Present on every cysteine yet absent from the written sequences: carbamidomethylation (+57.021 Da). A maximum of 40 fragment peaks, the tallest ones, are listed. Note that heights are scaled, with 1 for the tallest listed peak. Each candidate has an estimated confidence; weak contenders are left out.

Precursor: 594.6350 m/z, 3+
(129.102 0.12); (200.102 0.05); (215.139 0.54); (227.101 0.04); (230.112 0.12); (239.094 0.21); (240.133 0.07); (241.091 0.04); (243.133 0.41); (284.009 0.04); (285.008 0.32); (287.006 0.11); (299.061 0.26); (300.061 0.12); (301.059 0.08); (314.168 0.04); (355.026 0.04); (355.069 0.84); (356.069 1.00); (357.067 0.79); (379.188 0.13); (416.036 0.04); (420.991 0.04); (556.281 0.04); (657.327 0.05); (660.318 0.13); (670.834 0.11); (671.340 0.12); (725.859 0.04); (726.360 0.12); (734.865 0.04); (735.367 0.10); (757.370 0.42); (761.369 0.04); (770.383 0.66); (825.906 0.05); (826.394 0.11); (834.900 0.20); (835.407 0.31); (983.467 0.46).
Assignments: 660.318: y6, 757.370: y7 +P, 379.188: y7^2, 983.467: y9 +PE, 556.281: y10^2 +K, 670.834: y12^2 +TQ, 734.865: y13^2 +Q, 770.383: y14^2 +A, 834.900: y15^2 +E, 243.133: b2 +IE, 314.168: b3 +A, 671.340: b6 +QTQ, 129.102: y1-H2O, 725.859: y13-H2O^2, 726.360: y13-NH3^2, 761.369: y14-H2O^2, 825.906: y15-H2O^2, 826.394: y15-NH3^2, 215.139: a2, 200.102: int. AQ, 227.101: int. PE, 230.112: int. QT, 835.407: y15^2+i
Sequence: IEAQTQKPEPPESAEK
Confidence in the match: very high
Close rivals: -
Formula: C76H124N20O29; Mass error: -0.6 ppm; Explained intensity: 51%; Bond coverage: 8 of 15; Source protein: Phostensin (PPP1R18, Q6NYC8); Neutral mass: 1780.883 Da; Order not fixed by the main ion series: T5-Q6, P8-E9, P11-K16

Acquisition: The sample was obtained from Homo sapiens. Ions fragmented via HCD.